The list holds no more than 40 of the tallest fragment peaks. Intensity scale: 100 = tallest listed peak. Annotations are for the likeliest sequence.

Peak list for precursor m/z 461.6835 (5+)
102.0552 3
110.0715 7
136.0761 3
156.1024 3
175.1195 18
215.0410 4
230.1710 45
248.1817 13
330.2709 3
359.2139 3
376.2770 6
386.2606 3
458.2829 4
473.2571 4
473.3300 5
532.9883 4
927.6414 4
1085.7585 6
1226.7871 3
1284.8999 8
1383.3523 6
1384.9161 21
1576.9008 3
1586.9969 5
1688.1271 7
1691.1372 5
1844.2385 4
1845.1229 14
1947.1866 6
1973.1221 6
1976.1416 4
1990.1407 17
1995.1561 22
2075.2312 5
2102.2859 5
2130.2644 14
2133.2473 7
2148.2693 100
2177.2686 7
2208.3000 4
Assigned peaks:
immonium E 102.0552
y(1) 175.1195
cleaved tag 230.1710
b(1) 359.2139
precursor-NH3 5+ 458.2829
b(2) 473.2571
y(5) 1085.7585
b(7) 1576.9008
a(10) 2102.2859
b(10) 2130.2644
Candidate: [+229.1629]-ENMEK[+229.1629]EK[+229.1629]PVK[+229.1629]R
Confidence: 90%
Elemental formula: C90[13C]16H182N22[15N]4O27S
Intensity explained: 26%
Bonds covered: 5 of 10
Organism: Homo sapiens
Residues whose order the peaks leave open: M3-E6, P8-K10

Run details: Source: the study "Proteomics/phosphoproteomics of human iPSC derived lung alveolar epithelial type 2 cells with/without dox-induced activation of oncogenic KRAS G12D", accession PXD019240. Organism of origin: Homo sapiens. Digestion was done with trypsin. Mass spectrometer: Q Exactive HF-X. Where isotope peaks gave a fragment's charge, it was converted to its singly charged m/z.